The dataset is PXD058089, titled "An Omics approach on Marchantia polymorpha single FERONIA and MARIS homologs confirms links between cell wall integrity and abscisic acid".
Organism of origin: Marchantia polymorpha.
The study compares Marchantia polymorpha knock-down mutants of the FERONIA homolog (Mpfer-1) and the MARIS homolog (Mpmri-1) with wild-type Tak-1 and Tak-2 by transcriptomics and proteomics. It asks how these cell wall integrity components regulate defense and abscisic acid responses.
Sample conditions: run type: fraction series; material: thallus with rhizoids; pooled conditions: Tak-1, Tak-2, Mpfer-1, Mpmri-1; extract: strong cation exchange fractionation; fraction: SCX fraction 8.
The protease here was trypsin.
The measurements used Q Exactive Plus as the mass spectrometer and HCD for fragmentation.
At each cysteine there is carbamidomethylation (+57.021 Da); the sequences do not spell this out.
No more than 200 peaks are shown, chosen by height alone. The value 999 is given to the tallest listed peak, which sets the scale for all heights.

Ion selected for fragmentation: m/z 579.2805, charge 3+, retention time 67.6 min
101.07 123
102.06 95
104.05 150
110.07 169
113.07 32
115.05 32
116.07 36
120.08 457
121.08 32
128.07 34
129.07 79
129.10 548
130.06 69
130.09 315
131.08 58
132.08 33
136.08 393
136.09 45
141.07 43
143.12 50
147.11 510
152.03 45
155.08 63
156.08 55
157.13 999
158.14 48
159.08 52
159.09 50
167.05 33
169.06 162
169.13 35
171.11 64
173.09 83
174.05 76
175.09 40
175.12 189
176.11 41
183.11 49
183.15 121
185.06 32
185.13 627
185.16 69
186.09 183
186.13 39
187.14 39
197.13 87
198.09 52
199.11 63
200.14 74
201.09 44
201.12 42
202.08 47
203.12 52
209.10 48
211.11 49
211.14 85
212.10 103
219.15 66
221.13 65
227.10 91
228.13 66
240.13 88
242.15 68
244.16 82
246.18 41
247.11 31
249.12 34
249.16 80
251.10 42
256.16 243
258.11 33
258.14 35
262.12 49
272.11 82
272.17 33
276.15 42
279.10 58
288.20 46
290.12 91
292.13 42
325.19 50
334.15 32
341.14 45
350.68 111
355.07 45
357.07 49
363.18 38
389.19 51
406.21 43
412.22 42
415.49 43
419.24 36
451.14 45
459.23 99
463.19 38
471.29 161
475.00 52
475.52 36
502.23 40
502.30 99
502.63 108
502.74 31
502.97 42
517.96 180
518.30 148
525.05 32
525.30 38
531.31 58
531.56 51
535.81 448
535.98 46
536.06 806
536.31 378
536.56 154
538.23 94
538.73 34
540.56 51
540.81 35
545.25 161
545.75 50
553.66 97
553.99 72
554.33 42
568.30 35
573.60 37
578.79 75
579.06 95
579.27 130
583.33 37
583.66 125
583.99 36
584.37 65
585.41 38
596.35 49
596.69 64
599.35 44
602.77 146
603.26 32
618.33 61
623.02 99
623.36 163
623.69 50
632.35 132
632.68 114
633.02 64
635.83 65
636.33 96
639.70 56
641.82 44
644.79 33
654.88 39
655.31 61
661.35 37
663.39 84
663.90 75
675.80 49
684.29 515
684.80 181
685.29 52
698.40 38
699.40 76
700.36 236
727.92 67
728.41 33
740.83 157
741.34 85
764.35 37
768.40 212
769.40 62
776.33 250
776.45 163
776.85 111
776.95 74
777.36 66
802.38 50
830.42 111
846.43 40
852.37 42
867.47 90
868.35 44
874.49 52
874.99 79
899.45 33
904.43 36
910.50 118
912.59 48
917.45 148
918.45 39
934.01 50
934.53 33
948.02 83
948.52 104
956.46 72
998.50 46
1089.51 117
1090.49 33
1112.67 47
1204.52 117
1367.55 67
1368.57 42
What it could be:
- ALAIYDGDSPDRWEK: 0.99
Elemental formula: C77H114N20O26
Mass error: -0.9 ppm
Intensity explained: 31%
Source protein: Uncharacterized protein (AXG93_163s1110, A0A176VCA5)
Peak labels:
102.06: Imm-E
129.10: y1-H2O
130.09: y1-NH3
136.08: Imm-Y
147.11: y1
157.13: a2
158.14: a2 M+1
159.09: Imm-W
185.13: b2
186.13: b2 M+1
256.16: b3
258.14: y2-H2O
276.15: y2
451.14: internal-YDGD
459.23: y7^2
545.25: y9^2
545.75: y9^2 M+1
573.60: p-NH3^3
602.77: y10^2
618.33: y4
684.29: y11^2
684.80: y11^2 M+1
685.29: y11^2 M+2
740.83: y12^2
741.34: y12^2 M+1
830.42: y6
899.45: y7-H2O
917.45: y7
918.45: y7 M+1
1089.51: y9
1204.52: y10